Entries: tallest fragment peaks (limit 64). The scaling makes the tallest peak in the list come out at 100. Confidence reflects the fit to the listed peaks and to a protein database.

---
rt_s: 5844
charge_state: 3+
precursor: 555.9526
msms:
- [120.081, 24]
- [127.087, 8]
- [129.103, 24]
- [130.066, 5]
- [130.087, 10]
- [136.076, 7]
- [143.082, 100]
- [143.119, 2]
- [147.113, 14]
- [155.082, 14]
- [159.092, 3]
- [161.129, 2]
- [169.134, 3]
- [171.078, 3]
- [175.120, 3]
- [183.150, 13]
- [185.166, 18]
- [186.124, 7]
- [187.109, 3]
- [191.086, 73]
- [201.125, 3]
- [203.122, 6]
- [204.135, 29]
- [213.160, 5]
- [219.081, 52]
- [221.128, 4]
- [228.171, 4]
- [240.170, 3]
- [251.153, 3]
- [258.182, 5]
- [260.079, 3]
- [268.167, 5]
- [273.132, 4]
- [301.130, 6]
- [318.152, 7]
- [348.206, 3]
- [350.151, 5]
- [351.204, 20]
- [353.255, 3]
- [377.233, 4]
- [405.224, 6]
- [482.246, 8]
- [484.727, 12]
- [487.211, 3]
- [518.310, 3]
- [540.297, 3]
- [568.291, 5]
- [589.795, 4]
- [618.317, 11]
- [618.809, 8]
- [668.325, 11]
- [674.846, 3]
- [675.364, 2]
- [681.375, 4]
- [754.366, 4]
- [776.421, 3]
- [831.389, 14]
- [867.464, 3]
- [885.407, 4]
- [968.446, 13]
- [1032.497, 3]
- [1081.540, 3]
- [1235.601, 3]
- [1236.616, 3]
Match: SMVLGPIHYWMFGK
Conf.: almost certain, 99%
Formula: C80H116N18O17S2 | Explained intensity: 65% | Backbone bonds with an ion: 12 of 13 | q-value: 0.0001 | Precursor neutral mass: 1664.836 Da | Stretches of unproven order: S1-M2
Peak identities:
| m/z | ion |
|---|---|
| 147.113 | y1 |
| 204.135 | y2 |
| 351.204 | y3 |
| 482.246 | y4 |
| 668.325 | y5 |
| 831.389 | y6 |
| 968.446 | y7 |
| 484.727 | y7 2+ |
| 1081.540 | y8 |
| 589.795 | y9 2+ |
| 1235.601 | y10 |
| 674.846 | y11 2+ |
| 219.081 | b2 |
| 318.152 | b3 |
| 129.103 | y1-H2O |
| 130.087 | y1-NH3 |
| 186.124 | y2-H2O |
| 187.109 | y2-NH3 |
| 191.086 | a2 |
| 127.087 | GP-CO internal |
| 155.082 | GP internal |
| 185.166 | VL-CO internal |
| 213.160 | VL internal |
| 251.153 | IH internal |
| 268.167 | LGP internal |
| 301.130 | HY internal |
| 348.206 | PIH internal |
| 350.151 | YW internal |
| 405.224 | GPIH internal |
| 487.211 | HYW internal |
| 120.081 | imm(F) |
| 136.076 | imm(Y) |
| 159.092 | imm(W) |

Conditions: Organisms in this study: Candidatus Kuenenia stuttgartensis and Candidatus Brocadia sapporoensis. Protein digestion was performed with trypsin. The measurements used Q Exactive as the mass spectrometer and HCD for fragmentation.